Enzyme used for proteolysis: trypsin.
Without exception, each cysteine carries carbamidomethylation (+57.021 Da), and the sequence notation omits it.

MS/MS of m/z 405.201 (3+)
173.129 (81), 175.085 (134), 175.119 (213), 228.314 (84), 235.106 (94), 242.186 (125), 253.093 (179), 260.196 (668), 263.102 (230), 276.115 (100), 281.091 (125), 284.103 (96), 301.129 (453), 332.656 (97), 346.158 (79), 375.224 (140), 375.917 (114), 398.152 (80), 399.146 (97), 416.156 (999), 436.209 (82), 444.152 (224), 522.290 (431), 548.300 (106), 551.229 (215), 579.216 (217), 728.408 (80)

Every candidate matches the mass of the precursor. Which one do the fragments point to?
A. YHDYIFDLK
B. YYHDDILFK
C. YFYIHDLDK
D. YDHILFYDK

Choice A, YHDYIFDLK. Series b and y, matched ions: 6 for A, 1 for B, 1 for C and 1 for D.

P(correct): 99%
Fragment annotation: b3 416.156, y2 260.196, b2 301.129, y4 522.290, FD internal 263.102, b4 579.216, HD internal 253.093, y3 375.224, y2-H2O 242.186, FD-CO internal 235.106